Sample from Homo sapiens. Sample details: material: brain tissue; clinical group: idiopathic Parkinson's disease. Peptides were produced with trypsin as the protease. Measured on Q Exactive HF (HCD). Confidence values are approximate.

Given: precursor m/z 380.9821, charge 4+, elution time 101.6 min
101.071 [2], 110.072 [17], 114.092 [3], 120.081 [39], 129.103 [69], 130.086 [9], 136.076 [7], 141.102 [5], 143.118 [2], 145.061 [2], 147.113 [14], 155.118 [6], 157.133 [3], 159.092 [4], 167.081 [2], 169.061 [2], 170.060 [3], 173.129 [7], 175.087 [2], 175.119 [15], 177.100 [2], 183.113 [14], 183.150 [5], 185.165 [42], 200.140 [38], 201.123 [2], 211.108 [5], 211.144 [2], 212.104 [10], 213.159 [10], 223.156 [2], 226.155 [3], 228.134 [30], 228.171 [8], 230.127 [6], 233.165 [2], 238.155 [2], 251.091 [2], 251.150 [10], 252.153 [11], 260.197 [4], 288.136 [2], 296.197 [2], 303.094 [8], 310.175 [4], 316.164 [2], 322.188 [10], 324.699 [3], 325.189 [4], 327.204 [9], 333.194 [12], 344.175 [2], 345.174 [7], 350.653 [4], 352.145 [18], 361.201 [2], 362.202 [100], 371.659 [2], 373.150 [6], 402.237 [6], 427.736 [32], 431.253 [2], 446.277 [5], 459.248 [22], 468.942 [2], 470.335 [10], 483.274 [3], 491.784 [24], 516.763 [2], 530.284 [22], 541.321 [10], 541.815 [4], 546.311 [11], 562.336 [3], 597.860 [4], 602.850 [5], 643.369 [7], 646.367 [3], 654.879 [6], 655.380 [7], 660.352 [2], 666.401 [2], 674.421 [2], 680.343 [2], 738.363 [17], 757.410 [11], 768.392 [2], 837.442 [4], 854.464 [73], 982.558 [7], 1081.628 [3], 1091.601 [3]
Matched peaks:
- y1, 175.119
- y2, 322.188
- y3, 459.248
- y3²⁺, 230.127
- y4, 530.284
- y5, 643.369
- y6, 757.410
- y7, 854.464
- y7²⁺, 427.736
- y8, 982.558
- y8²⁺, 491.784
- y9, 1081.628
- y9²⁺, 541.321
- y10²⁺, 597.860
- y11²⁺, 654.879
- b2, 213.159
- b3, 327.204
- y7-NH3, 837.442
- y8-NH3²⁺, 483.274
- y11-NH3²⁺, 646.367
- b3-NH3, 310.175
- a2, 185.165
- int(LN-CO), 200.140
- int(PN), 212.104
- int(KP), 226.155
- int(LN), 228.134
- int(VK), 228.171
- int(PNI), 325.189
- H immonium, 110.072
- F immonium, 120.081
- y11²⁺ isotope, 655.380
Sequence: VLNIVKPNIAHFR [very strong]
Molecular formula: C71H117N21O16
Theoretical neutral mass: 1519.8987 Da
Precursor mass error: +0.4 ppm
Cleavages seen: 11 of 12
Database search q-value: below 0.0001
Protein: Phosphatidate cytidylyltransferase, mitochondrial (TAMM41, Q96BW9)
Species: Homo sapiens
Neutral mass: 1519.899 Da